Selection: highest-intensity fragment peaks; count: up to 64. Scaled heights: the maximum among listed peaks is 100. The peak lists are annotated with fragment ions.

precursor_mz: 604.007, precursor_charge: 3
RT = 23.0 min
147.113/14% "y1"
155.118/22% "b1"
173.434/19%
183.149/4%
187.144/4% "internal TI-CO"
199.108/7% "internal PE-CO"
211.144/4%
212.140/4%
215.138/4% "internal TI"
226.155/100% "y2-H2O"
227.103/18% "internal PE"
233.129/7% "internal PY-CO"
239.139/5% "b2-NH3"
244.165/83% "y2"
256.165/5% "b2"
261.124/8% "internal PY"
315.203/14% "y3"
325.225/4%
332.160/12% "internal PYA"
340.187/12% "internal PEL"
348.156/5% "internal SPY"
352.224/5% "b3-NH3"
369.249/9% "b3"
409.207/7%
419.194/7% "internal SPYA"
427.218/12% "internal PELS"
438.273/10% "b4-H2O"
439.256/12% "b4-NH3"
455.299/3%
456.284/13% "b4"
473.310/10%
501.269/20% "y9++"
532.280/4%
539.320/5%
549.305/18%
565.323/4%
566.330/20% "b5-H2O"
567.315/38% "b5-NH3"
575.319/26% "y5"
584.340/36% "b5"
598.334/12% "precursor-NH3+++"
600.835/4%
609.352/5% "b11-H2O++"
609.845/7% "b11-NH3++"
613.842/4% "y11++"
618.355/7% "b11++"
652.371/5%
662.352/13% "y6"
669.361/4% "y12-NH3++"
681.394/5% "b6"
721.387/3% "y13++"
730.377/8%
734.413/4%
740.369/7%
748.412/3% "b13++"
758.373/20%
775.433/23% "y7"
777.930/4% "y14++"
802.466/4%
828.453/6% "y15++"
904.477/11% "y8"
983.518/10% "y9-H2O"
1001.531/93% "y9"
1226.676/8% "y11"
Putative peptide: [Delta:H(2)C(2)]-KTISQPKPELSPYAPK (prob. 0.90)
Theoretical neutral mass: 1809.0036 Da | Bond coverage: 14 of 15 | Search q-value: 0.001 | Protein: Polyribonucleotide nucleotidyltransferase (pnp, Q18BI4) | Organism: Clostridioides difficile | Observed mass: 1808.999 Da | Order taken from the database: P12-Y13

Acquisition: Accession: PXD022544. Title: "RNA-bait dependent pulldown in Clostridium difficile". Sample species: Clostridioides difficile 630. Bait RNAs coupled to adaptor-biotin streptavidin Dynabeads M-270; lysate applied, washed, eluted with LDS sample buffer; LC-MS/MS on Orbitrap Fusion. Recorded for this sample: strain: 630; material: cell lysate; extract: RNA-bait pull-down eluate (streptavidin beads). Enzymatic digestion was performed using trypsin. The instrument was Orbitrap Fusion, and the fragmentation method was HCD.